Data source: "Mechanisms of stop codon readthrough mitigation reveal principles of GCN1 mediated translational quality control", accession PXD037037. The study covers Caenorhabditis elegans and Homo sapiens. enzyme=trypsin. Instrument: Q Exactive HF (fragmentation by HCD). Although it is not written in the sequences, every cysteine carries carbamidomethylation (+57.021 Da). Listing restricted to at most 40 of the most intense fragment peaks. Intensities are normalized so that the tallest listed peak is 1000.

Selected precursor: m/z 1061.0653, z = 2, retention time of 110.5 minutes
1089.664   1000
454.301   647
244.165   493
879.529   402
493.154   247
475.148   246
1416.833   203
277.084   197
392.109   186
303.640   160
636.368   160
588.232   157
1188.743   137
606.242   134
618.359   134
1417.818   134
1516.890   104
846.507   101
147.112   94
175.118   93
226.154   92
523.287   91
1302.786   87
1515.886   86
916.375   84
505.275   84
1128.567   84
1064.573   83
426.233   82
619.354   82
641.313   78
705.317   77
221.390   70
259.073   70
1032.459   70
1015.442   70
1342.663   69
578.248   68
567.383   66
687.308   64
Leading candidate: M(ox)EDTLVNNVPLPNTLPLPK
Confidence in the match: high
Not ruled out: none close
Modifications: oxidation on M1
Molecular formula: C94H157N23O30S
Calculated mass: 2120.1187 Da
Share of listed intensity explained: 83%
Bond coverage: 13 of 18
Source protein: Protein PRRC2C (PRRC2C, Q9Y520)
Measured neutral mass: 2120.116 Da
Identified fragments:
1089.664   1000 <y10>
454.301   647 <y4>
244.165   493 <y2>
879.529   402 <y8>
493.154   247 <b4>
475.148   246 <b4-H2O>
1416.833   203 <y13>
277.084   197 <b2>
392.109   186 <b3>
303.640   160 <?>
636.368   160 <PLPNTL internal>
588.232   157 <b5-H2O>
1188.743   137 <y11>
606.242   134 <b5>
618.359   134 <?>
1417.818   134 <?>
1516.890   104 <y14 13C>
846.507   101 <?>
147.112   94 <y1>
175.118   93 <?>
226.154   92 <y2-H2O>
523.287   91 <PLPNT internal>
1302.786   87 <y12>
1515.886   86 <y14>
916.375   84 <b8-NH3>
505.275   84 <?>
1128.567   84 <?>
1064.573   83 <?>
426.233   82 <LPNT internal>
619.354   82 <?>
641.313   78 <b6-CH4SO>
705.317   77 <b6>
221.390   70 <?>
259.073   70 <b2-H2O>
1032.459   70 <b9>
1015.442   70 <b9-NH3>
1342.663   69 <?>
578.248   68 <a5>
567.383   66 <y5>
687.308   64 <b6-H2O>